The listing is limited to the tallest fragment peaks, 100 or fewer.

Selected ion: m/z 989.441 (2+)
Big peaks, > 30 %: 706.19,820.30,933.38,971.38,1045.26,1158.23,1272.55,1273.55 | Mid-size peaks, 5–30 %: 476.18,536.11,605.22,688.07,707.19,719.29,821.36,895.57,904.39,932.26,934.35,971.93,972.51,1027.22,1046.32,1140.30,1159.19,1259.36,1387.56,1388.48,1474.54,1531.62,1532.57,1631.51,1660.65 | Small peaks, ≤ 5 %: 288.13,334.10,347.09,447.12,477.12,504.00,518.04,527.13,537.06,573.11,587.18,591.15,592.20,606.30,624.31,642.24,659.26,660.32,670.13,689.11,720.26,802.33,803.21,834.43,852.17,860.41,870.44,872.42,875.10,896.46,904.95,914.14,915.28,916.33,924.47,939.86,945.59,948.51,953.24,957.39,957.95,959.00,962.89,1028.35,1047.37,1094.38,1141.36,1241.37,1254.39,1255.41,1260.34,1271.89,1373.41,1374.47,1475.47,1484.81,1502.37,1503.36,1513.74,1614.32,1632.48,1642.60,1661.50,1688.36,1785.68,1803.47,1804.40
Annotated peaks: 347.09 (y3 +GDR) | 605.22 (y5 +EE) | 719.29 (y6 +N) | 820.30 (y7 +T) | 933.38 (y8 +I) | 1272.55 (y11 +PEI) | 1387.56 (y12 +D) | 1474.54 (y13 +S) | 1531.62 (y14 +G) | 447.12 (b4) | 504.00 (b5 +G) | 591.15 (b6 +S) | 706.19 (b7 +D) | 932.26 (b9 +PE) | 1045.26 (b10 +I) | 1631.51 (b15) | 688.07 (b7-H2O) | 1785.68 (b17-H2O) | 904.39 (y16(2+) or a9) | 592.20 (b6 13C) | 606.30 (y5 13C) | 689.11 (b7-H2O 13C) | 707.19 (b7 13C) | 720.26 (y6 13C) | 821.36 (y7 13C) | 934.35 (y8 13C) | 1046.32 (b10 13C) | 1273.55 (y11 13C) | 1388.48 (y12 13C) | 1475.47 (y13 13C) | 1532.57 (y14 13C) | 1632.48 (b15 13C)
Sequences that fit:
1. AVM[+15.9949]EGSDPEIITNEEGDR - 0.99
Calculated monoisotopic mass: 1976.8633 Da
Bonds covered: 10 of 17
Source protein: Chaperone protein DnaK (dnaK, Q9HRY2)
Location: 19-36
Organism: Halobacterium salinarum
Observed mass: 1976.867 Da
Cleavage: one end was not made by the enzyme
Stretches of unproven order: A1-E4, P8-E9, G16-R18

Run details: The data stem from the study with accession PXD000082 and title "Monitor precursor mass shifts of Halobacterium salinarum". Species listed for the study: Halobacterium salinarum and Homo sapiens. Conditions of this sample: strain: NRC-1; material: gas vesicle-depleted cell lysate; medium: complex Halobacterium medium with trace metals (CM+). Proteins were digested with trypsin. Precursors were fragmented using CID; instrument: LTQ Orbitrap. Fragments were measured at unit resolution, so match them within 0.5 m/z.